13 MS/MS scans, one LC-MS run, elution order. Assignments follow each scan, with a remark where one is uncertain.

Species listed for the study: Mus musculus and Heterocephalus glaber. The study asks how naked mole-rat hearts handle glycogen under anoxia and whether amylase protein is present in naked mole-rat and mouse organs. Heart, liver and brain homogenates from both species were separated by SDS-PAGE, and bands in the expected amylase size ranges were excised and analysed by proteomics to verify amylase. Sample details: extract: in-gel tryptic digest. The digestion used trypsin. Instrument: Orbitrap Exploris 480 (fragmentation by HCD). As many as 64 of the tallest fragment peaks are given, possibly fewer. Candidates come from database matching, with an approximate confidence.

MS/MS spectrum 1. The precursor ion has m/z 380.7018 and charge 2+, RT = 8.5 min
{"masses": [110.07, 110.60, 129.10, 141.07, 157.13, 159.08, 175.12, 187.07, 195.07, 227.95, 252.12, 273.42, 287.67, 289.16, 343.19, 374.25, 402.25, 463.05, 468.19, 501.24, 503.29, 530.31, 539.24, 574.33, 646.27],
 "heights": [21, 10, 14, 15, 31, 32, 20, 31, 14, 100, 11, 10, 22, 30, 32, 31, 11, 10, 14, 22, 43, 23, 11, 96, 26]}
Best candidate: unidentified
Observed mass: 759.389 Da

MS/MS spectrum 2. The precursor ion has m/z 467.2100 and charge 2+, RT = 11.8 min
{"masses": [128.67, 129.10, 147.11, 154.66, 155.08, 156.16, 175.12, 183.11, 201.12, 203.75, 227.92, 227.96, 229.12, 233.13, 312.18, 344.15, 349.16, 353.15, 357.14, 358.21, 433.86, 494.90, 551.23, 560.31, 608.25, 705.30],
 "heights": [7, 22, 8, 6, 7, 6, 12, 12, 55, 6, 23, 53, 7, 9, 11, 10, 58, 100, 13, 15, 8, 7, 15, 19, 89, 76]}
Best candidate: unassigned
Observed mass: 932.405 Da

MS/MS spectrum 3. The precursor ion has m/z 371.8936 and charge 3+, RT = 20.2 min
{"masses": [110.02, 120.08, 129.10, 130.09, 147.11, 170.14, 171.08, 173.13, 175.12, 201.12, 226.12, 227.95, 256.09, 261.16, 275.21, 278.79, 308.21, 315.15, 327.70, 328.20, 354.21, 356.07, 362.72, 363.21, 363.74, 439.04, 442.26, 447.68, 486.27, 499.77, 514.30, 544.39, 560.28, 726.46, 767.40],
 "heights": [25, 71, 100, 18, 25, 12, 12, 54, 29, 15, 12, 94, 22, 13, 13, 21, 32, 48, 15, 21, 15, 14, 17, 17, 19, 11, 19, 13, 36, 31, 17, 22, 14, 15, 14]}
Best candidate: not identified
Observed mass: 1112.659 Da

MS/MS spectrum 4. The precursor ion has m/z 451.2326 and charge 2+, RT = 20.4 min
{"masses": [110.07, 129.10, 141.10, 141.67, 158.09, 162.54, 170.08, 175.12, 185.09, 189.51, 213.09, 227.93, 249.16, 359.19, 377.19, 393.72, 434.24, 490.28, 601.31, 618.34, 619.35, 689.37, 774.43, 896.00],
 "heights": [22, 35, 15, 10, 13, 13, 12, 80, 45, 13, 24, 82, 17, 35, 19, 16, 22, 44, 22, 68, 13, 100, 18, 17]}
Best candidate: not identified
Observed mass: 900.451 Da

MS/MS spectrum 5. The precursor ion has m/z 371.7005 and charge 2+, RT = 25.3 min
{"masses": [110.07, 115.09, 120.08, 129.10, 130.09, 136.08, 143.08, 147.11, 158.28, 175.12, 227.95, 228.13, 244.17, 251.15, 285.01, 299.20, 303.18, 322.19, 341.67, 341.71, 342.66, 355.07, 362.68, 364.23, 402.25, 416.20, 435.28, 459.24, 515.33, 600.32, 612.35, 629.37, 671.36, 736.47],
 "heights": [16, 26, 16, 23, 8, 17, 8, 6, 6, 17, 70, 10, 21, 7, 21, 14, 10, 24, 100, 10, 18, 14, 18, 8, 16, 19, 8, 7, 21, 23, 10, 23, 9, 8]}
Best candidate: unidentified
Observed mass: 741.386 Da

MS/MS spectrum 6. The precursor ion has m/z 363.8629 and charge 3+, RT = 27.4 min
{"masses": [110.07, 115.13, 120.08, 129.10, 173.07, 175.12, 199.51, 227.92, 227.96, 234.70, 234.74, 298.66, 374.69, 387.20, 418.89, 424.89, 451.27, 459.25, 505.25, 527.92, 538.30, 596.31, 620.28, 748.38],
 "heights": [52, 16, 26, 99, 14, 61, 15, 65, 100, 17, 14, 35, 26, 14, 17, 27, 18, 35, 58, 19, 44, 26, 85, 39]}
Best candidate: no peptide assigned
Observed mass: 1088.567 Da

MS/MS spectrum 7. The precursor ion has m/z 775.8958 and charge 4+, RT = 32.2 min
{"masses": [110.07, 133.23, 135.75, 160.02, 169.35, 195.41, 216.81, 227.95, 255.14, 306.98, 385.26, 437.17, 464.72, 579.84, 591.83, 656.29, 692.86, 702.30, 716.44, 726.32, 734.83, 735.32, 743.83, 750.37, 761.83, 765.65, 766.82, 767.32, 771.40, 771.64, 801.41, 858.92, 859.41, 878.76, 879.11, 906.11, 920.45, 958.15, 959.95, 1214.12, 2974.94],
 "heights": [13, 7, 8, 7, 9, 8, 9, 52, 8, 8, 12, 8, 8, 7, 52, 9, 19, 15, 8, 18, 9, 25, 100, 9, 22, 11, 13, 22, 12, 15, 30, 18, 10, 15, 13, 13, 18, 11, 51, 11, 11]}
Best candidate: AAAPRPPASAASGRPQDDSDSGRASLPELPR
Confidence: tentative, 60%
Also possible: something unlisted (tentative, 40%)
Observed mass: 3099.554 Da
Identified fragments:
y2-NH3+ 255.14
y3+ 385.26
y11++ 591.83
y13++ 692.86
y14++ 750.37
prec-H2O++++ 771.40
prec-NH3++++ 771.64
b17++ 801.41
b18++ 858.92
y26+++ 878.76
b28+++ 906.11
y17++ 920.45
b20++ 959.95

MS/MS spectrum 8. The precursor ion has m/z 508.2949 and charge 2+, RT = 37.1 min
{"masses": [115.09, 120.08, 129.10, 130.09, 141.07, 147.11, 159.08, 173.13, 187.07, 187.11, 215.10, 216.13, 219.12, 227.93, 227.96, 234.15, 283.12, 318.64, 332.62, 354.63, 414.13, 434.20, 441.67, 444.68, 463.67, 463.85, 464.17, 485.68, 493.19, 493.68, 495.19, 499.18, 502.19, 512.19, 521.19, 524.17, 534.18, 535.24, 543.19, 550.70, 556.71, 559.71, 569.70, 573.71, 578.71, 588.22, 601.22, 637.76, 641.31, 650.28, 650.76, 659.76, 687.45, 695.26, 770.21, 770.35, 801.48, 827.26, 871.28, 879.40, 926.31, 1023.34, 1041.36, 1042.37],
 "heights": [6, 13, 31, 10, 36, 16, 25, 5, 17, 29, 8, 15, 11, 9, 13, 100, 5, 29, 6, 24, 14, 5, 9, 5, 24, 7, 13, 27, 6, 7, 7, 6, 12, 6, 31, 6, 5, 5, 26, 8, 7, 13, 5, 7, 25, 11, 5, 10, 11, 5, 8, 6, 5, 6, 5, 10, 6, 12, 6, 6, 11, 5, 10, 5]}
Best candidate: not identified
Observed mass: 1014.575 Da

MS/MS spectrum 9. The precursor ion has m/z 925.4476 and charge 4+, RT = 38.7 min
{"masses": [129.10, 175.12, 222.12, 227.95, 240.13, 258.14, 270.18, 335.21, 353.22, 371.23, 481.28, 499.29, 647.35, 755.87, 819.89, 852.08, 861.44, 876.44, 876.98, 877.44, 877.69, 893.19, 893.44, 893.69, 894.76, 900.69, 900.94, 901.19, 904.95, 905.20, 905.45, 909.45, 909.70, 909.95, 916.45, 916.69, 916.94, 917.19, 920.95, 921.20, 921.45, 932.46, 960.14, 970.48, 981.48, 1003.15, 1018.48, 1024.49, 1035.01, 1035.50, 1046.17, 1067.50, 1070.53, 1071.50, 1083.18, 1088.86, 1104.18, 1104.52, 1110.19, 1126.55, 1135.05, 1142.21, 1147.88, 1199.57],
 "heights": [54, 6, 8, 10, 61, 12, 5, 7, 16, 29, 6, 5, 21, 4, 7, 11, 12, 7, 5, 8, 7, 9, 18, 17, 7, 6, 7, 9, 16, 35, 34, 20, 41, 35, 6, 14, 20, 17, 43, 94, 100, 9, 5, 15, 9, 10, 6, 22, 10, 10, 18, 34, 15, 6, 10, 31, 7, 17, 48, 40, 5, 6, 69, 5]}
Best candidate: unidentified
Observed mass: 3697.761 Da

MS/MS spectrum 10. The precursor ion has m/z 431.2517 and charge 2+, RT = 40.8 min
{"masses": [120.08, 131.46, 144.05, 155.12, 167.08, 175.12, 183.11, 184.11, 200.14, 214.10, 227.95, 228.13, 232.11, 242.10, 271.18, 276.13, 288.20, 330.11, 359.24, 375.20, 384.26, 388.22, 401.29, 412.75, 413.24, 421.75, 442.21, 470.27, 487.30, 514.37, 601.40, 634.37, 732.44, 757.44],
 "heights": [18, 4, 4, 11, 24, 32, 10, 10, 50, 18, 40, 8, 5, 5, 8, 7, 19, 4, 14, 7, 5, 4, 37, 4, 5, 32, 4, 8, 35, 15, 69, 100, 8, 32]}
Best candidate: NLFQLAR
Confidence: tentative, 40%
Also possible: something unlisted (tentative, 60%)
Observed mass: 860.489 Da
Identified fragments:
immonium F 120.08
y1+ 175.12
a2+ 200.14
b2+ 228.13
int(FQ) 276.13
y3+ 359.24
b3+ 375.20
y4-NH3+ 470.27
y4+ 487.30
y5+ 634.37
Further peaks fit a co-eluting peptide: QMSLLLR (2+), giving y2+ 288.20, y3+ 401.29, y4+ 514.37, y5+ 601.40, y6+ 732.44

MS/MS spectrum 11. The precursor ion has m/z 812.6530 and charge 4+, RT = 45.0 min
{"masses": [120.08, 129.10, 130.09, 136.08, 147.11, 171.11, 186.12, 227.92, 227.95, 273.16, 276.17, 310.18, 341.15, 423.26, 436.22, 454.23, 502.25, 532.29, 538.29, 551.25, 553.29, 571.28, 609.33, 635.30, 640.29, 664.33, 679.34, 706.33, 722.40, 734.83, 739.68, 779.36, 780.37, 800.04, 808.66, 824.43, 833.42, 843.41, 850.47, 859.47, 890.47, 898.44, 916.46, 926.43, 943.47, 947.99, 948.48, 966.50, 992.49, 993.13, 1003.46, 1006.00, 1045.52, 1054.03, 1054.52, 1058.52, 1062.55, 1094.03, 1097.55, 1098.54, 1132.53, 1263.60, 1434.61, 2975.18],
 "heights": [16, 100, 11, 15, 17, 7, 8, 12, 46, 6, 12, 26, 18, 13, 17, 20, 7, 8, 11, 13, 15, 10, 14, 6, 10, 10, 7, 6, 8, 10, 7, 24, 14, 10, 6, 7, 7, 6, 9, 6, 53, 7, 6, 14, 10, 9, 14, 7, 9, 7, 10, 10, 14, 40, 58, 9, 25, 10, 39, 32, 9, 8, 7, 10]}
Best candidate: unassigned
Observed mass: 3246.583 Da

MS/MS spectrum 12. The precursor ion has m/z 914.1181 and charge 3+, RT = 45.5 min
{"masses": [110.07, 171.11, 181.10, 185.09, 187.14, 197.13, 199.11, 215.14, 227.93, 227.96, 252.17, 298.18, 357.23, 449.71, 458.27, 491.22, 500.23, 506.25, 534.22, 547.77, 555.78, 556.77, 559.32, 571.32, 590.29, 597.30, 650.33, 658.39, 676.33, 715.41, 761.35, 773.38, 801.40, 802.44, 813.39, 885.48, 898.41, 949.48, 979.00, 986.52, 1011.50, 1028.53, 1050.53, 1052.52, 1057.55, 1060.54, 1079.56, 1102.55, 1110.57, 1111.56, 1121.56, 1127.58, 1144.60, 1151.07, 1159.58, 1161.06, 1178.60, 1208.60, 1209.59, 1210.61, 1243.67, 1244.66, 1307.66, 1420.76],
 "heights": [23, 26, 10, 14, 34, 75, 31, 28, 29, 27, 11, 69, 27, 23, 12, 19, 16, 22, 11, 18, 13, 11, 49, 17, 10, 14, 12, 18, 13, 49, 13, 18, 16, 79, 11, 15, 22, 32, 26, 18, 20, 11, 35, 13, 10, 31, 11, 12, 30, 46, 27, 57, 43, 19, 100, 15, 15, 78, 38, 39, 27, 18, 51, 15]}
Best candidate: unassigned
Observed mass: 2739.332 Da

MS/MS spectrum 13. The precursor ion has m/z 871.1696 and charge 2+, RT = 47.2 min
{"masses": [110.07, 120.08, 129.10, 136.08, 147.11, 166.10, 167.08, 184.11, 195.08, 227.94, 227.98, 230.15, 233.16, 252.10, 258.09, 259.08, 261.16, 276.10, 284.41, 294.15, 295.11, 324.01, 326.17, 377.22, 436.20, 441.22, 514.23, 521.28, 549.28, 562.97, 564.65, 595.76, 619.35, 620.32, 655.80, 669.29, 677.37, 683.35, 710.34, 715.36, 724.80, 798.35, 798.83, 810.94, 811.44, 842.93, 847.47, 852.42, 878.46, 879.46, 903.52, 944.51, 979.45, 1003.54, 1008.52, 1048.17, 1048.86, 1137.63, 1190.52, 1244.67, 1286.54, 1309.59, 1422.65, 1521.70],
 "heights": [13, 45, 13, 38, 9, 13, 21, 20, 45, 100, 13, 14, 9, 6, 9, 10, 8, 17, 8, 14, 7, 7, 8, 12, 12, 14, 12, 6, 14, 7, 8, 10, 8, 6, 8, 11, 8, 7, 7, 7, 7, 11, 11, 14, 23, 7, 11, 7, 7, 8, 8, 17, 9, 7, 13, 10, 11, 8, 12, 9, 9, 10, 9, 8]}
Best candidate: none found
Observed mass: 1740.325 Da